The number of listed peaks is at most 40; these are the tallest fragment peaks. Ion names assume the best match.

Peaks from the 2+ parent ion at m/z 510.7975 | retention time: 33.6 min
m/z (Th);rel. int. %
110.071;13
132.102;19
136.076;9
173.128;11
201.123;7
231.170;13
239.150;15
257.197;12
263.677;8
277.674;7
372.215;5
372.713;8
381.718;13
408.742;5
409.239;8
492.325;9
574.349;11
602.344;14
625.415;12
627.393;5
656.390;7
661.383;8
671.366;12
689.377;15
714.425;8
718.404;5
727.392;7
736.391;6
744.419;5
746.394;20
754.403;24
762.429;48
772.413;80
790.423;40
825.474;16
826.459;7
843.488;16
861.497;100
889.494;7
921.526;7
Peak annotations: 132.102 is y1 +I; 231.170 is y2 +V; 921.526 is y8; 602.344 is b5; 689.377 is b6 +S; 790.423 is b7 +T; 889.494 is b8 +V; 239.150 is b2-NH3; 671.366 is b6-H2O; 772.413 is b7-H2O; 574.349 is a5; 661.383 is a6; 762.429 is a7; 861.497 is a8
Potential peptides:
* VRKSMSTVI | 60%
* VRKSMSTVL | 35%
Measured neutral mass: 1019.580 Da

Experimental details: The sample was sourced from Homo sapiens. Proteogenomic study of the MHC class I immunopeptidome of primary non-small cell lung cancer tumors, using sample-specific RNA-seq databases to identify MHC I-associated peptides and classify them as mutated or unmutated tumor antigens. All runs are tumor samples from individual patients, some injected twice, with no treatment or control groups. Recorded for this sample: material: lung tumor tissue; clinical group: non-small cell lung carcinoma; extract: MHC class I immunoprecipitation (W6/32), eluted peptides. The spectra come from peptides that were not subjected to protease digestion. The experiment used orbitrap as its mass spectrometer.